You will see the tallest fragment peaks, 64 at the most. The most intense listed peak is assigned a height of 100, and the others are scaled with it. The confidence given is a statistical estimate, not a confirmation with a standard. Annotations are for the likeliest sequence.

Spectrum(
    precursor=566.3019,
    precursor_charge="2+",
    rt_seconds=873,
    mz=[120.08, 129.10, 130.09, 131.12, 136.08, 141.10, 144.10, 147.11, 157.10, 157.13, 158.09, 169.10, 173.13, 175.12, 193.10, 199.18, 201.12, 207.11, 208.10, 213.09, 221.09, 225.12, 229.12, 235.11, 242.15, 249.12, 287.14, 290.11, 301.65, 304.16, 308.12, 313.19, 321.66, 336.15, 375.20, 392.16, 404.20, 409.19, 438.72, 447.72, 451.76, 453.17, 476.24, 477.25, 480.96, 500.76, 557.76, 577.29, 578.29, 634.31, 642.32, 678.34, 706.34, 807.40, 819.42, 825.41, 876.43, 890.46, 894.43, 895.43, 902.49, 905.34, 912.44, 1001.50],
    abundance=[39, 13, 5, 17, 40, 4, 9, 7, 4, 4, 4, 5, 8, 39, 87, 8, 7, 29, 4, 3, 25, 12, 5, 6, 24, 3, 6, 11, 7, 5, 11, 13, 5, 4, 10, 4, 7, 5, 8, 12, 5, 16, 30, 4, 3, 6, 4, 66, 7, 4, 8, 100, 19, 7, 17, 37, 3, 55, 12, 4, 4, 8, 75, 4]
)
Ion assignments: 175.12 = y1 +R; 476.24 = y4 +VSD; 577.29 = y5 +T; 706.34 = y6 +E; 819.42 = y7 +L; 890.46 = y8 +A; 242.15 = b2 +LQ; 313.19 = b3 +A; 158.09 = y1-17; 1001.50 = y9-17; 500.76 = y9-18^2; 225.12 = b2-17
Leading candidate: LQALETVSDR - near certain
Modifications: none | Monoisotopic mass: 1130.5932 Da | Mass error: -3.4 ppm | Share of listed intensity explained: 28%
Another precursor seems to contribute: GYSFTTTAER (2+, m/z 566.77): 221.09 = b2; 304.16 = y2; 308.12 = b3; 375.20 = y3; 678.34 = y6; 825.41 = y7; 912.44 = y8

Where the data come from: Protein cleavage by trypsin. Precursors were fragmented using HCD; instrument: Q Exactive HF.